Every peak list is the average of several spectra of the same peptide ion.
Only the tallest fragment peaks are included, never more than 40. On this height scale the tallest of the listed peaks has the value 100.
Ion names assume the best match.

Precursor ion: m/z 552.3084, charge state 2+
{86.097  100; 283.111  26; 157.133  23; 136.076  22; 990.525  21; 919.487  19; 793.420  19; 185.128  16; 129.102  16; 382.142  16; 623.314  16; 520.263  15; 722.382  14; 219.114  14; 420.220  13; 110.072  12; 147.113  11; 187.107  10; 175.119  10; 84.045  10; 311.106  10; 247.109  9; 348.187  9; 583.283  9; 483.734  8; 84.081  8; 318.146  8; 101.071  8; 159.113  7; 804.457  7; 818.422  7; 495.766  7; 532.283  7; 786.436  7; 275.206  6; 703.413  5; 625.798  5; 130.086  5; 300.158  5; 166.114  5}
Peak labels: immonium E-H2O (84.045) | immonium K-NH3 (84.081) | immonium L/I (86.097) | y1-H2O (129.102) | y1-NH3 (130.086) | y1 (147.113) | a2 (157.133) | b2 (185.128) | y2 (275.206) | b3 (300.158) | y8²⁺ (495.766) | y5 (703.413) | y6 (804.457) | y7 (919.487) | y8 (990.525)
Proposed peptide: IADTWELKK [99%]
PTMs: none
Chemical formula: C51H82N12O15
Calculated mass: 1102.6023 Da
Backbone bonds with an ion: 6 of 8
Protein: Probable dimethyl sulfoxide reductase chain YnfF (ynfF, P77783)
Residues: 651-659
Species: Escherichia coli
Residues the ladder does not order: W5-L7

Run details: Biological source: Escherichia coli. Spectra were acquired by HCD fragmentation.